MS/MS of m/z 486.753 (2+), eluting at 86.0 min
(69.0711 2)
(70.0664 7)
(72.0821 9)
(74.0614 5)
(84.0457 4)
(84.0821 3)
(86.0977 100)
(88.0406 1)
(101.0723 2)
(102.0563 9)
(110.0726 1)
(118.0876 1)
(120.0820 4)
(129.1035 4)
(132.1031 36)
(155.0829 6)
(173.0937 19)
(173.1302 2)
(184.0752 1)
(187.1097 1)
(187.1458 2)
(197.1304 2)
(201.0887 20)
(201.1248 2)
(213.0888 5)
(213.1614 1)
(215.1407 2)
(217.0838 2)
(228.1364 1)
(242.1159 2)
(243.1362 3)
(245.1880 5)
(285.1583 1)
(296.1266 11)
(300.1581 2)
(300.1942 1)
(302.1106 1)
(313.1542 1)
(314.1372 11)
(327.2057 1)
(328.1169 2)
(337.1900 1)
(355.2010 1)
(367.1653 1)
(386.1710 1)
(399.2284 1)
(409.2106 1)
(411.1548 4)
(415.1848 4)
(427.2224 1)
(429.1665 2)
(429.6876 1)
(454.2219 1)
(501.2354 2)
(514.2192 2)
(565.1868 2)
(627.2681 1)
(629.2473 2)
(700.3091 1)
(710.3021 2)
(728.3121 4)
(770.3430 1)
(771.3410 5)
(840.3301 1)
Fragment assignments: 132.1031 -> y(1) +L, 245.1880 -> y(2) +I, 201.0887 -> b(2) +AE, 300.1581 -> b(3) +V, 415.1848 -> b(4) +D, 627.2681 -> b(6) +PD, 728.3121 -> b(7) +T, 710.3021 -> b(7)-18, 173.0937 -> a(2), 187.1458 -> internal-TI-28, 197.1304 -> internal-TI-18, 213.0888 -> internal-DP, 215.1407 -> internal-TI, 217.0838 -> internal-DT, 296.1266 -> internal-PDT-18, 314.1372 -> internal-PDT, 328.1169 -> internal-DPD, 427.2224 -> internal-PDTI, 429.1665 -> internal-DPDT, 70.0664 -> immonium P, 72.0821 -> immonium V, 74.0614 -> immonium T, 84.0457 -> immonium E-18, 86.0977 -> immonium L/I, 88.0406 -> immonium D, 102.0563 -> immonium E
Best candidate: AEVDPDTIL - 99%
Molecular formula: C42H69N9O17
Calculated monoisotopic mass: 971.4811 Da
Share of listed intensity explained: 78%
Bond coverage: 6 of 8
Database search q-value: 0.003
Protein: Polymerase delta-interacting protein 3 (POLDIP3, Q9BY77)
Position in protein: 391-399
Measured neutral mass: 971.491 Da
Order not shown by the fragments: A1-E2, P5-D6

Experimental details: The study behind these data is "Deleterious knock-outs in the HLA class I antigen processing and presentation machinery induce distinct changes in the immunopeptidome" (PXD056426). organism=Homo sapiens. Recorded for this sample: strain: HAP1; material: cultured cells; extract: HLA class I immunopeptides (W6/32 immunoprecipitation). Proteolytic digestion was not part of the sample preparation. Peptides were fragmented with HCD and the spectra were recorded on Q Exactive HF.